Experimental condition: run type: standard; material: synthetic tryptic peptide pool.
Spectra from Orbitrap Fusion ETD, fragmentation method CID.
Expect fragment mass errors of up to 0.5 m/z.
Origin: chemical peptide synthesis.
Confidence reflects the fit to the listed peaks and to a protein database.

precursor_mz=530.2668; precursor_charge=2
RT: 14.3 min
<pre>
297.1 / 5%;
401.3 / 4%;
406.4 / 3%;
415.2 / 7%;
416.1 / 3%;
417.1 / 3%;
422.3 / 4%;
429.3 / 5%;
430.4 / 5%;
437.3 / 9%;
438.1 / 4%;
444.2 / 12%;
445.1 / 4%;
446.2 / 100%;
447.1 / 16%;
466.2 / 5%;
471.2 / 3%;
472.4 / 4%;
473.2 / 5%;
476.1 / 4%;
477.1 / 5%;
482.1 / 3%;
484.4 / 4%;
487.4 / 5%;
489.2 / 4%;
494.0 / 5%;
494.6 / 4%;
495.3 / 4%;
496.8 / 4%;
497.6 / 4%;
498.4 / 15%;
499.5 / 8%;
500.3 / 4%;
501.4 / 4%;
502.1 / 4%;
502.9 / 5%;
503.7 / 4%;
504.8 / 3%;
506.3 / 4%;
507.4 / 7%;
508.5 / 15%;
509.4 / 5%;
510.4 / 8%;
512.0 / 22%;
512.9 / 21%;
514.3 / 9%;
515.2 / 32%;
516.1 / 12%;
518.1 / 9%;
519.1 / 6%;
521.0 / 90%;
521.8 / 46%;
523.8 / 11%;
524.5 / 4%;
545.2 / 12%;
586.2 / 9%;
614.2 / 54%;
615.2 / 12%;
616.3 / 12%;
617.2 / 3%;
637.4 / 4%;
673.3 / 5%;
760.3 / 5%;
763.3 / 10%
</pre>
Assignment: [Delta:H(2)C(2)]-AAQM[Oxidation]AVPSSR [strong, 85%]
Modified residues: an acetaldehyde adduct on the N-terminus and oxidation on M4
Monoisotopic mass: 1058.5179 Da
Precursor mass error: +1.1 ppm
Intensity explained: 54%
Cleavages seen: 4 of 9
Neutral mass: 1058.519 Da
Fragment ions: y4+ at 446.2, y5+ at 545.2, y6+ at 616.3, y7+ at 763.3, b3+ at 297.1, b4+ at 444.2, b5+ at 515.2, b6+ at 614.2, y8-H2O++ at 437.3, a6+ at 586.2, precursor-H2O++ at 521.0, b4+ M+1 at 445.1, y4+ M+1 at 447.1, b5+ M+1 at 516.1, b6+ M+1 at 615.2, y6+ M+1 at 617.2